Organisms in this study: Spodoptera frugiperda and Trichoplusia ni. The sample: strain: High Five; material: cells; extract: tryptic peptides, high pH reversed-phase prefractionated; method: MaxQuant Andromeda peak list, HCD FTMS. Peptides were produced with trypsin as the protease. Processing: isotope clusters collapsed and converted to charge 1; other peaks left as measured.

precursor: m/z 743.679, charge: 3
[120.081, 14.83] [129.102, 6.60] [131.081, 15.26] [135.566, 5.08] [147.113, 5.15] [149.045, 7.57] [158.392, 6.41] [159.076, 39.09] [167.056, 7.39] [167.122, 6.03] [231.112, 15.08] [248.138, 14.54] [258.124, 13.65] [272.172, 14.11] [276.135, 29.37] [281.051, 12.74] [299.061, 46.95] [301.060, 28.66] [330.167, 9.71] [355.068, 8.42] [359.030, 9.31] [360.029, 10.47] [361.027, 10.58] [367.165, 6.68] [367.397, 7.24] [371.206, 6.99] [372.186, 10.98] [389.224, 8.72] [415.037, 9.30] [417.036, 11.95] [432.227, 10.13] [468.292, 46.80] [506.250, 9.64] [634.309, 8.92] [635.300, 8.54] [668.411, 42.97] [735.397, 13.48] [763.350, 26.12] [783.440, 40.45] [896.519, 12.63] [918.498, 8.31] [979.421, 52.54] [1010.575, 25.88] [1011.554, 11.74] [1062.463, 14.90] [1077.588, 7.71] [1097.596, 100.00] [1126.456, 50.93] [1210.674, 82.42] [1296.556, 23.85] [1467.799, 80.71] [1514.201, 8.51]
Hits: {"SAATDILNFGIM[Oxidation]SEEQEETK": "probable, 90%"}
Molecular formula: C93H149N23O38S
Monoisotopic mass: 2228.0155 Da
Backbone bonds with an ion: 8 of 19
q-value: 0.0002
Stretches of unproven order: S1-A2, A3-F9, G10-I11, S13-E14, E17-T19
Identified fragments: 120.081 is Imm-F, 129.102 is y1-H2O+, 131.081 is a2+, 147.113 is y1+, 159.076 is b2+, 330.167 is internal TDI, 432.227 is internal LNFG, 506.250 is y4+, 634.309 is y5+, 763.350 is y6+, 979.421 is y8+, 1062.463 is y9-CH4SO+, 1126.456 is y9+, 1296.556 is y11+